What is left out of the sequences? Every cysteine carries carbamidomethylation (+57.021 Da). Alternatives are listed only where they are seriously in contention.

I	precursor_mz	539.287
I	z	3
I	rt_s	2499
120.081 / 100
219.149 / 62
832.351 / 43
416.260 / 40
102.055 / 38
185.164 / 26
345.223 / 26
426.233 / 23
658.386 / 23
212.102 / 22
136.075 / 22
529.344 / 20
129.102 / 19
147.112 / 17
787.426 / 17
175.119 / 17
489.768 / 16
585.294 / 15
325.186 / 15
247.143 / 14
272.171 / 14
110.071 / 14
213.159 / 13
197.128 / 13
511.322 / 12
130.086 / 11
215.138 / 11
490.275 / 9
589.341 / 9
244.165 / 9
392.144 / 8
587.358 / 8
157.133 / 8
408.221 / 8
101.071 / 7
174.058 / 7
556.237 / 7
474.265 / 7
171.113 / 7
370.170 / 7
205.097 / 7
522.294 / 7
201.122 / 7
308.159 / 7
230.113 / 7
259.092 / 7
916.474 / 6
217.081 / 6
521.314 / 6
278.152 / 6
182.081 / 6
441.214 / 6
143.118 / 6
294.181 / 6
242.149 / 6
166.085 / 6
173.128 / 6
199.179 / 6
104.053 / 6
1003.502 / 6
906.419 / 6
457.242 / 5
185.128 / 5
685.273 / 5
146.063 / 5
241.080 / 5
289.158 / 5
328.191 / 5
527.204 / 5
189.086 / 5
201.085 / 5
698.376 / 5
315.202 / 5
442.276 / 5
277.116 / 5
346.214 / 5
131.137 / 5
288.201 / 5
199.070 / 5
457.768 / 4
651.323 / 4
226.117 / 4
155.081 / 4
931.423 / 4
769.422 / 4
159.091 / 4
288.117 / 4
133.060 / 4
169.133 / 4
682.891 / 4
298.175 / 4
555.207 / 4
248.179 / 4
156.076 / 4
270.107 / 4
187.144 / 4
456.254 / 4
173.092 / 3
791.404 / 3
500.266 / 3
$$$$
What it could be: {"VIAESLSEEEIAGLR": "secure, 99%"}
Modifications: none
Molecular formula: C69H118N18O26
Theoretical neutral mass: 1614.8465 Da
Share of listed intensity explained: 23%
Bond coverage: 11 of 14
Neutral mass: 1614.839 Da
Residues whose order the peaks leave open: V1-I2, A3-S5
Ions assigned:
- 102.055: imm. E
- 175.119: y1
- 185.164: a2
- 213.159: b2
- 288.201: y2
- 345.223: y3
- 416.260: y4
- 500.266: b5
- 529.344: y5
- 658.386: y6
- 769.422: y7-H2O
- 787.426: y7
- 916.474: y8
- 1003.502: y9

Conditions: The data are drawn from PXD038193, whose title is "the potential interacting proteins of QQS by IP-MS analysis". Taxon: Arabidopsis thaliana. Conditions of this sample: material: anthers; time: flower stage 12-15; genotype: wild type; extract: anti-FLAG immunoprecipitation. Proteolytic enzyme: trypsin. Instrument: LTQ; fragmentation: HCD.